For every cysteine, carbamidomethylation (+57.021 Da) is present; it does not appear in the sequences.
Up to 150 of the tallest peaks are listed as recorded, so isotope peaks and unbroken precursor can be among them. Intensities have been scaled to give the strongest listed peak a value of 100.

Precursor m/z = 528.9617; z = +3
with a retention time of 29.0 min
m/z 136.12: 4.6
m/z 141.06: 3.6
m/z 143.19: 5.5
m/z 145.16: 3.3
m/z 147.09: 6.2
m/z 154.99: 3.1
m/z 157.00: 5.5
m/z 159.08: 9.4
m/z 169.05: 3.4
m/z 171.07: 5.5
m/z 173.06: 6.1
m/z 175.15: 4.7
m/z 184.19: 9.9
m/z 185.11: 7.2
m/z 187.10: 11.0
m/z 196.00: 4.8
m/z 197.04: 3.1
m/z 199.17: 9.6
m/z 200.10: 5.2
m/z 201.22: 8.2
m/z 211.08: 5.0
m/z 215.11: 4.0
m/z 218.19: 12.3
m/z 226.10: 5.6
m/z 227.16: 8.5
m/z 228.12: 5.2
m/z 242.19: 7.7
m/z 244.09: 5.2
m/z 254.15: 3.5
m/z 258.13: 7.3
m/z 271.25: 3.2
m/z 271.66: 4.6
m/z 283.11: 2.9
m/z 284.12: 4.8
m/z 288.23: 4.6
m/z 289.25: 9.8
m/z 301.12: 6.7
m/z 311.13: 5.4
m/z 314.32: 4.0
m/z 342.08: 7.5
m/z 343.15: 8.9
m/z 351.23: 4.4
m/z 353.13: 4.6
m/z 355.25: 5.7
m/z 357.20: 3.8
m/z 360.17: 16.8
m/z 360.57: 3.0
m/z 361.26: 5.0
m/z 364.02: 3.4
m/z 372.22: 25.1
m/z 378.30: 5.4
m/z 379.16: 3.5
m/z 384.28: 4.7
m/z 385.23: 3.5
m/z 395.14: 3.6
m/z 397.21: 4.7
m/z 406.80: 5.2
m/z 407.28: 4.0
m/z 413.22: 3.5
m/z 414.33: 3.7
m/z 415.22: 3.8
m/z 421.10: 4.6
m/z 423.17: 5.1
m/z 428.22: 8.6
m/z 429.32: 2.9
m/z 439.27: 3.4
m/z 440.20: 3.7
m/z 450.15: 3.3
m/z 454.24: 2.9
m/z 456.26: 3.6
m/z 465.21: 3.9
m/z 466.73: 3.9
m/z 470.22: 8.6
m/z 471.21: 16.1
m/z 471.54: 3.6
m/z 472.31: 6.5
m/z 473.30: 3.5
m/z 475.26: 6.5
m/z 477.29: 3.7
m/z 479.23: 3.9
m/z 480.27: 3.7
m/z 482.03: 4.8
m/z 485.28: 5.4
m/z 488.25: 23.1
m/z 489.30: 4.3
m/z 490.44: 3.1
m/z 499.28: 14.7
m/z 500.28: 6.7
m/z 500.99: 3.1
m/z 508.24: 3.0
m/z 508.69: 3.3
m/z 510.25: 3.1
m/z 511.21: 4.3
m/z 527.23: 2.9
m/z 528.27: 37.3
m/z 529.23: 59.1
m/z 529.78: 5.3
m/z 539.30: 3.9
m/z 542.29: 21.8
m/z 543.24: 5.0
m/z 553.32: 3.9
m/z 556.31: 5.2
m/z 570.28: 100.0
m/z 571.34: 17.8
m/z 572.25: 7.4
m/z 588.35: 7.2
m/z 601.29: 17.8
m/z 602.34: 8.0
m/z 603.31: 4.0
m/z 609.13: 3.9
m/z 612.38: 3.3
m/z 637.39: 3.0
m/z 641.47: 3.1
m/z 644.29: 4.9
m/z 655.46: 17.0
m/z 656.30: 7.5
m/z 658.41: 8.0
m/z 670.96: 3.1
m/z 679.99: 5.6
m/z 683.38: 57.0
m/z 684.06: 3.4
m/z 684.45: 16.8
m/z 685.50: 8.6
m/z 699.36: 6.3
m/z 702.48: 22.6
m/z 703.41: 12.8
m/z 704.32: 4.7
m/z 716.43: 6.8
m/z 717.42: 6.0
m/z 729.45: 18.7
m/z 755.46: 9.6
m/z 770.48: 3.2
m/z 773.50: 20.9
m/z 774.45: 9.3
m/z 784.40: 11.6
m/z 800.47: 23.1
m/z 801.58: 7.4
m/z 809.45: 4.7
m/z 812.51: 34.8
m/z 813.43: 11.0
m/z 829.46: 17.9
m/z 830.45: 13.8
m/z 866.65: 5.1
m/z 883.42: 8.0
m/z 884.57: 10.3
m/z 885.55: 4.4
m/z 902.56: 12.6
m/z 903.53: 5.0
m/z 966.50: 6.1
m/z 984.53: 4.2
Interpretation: ARAEAALEATLQAAAK (99%)
PTMs: none | Molecular formula: C67H117N21O23 | Bonds covered: 12 of 15 | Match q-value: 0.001 | From protein: SAP domain-containing protein (CHLRE_15g635650v5, A0A0M5MUP5) | Protein positions: 362-377 | Organism: Chlamydomonas reinhardtii | Observed mass: 1583.863 Da | Stretches of unproven order: A1-E4
Labelled peaks: 147.09 y_1+, 218.19 y_2+, 289.25 y_3+, 360.17 y_4+, 488.25 y_5+, 601.29 y_6+, 702.48 y_7+, 773.50 y_8+, 902.56 y_9+, 428.22 b_4+, 499.28 b_5+, 570.28 b_6+, 683.38 b_7+, 812.51 b_8+, 883.42 b_9+, 984.53 b_10+, 755.46 y_8-H2O+, 542.29 a_6+, 471.21 y_5-NH3+ or a_5+, 429.32 b_4+ M+1, 489.30 y_5+ M+1, 571.34 b_6+ M+1, 602.34 y_6+ M+1, 703.41 y_7+ M+1, 774.45 y_8+ M+1, 813.43 b_8+ M+1, 903.53 y_9+ M+1

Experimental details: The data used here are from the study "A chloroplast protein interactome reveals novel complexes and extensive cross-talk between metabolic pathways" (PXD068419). In terms of species, the sample is from Chlamydomonas reinhardtii. Sample conditions: material: cells; genotype: expressing Venus-3xFLAG-tagged chloroplast protein; treatment: anti-FLAG affinity purification; medium: TP medium, air bubbling, 150 umol photons m-2 s-1 light; extract: FLAG pull-down eluate, in-gel tryptic digest. Digested with trypsin. Instrument: Orbitrap Fusion Lumos. Low-resolution MS/MS; allow 0.5 m/z on fragment masses.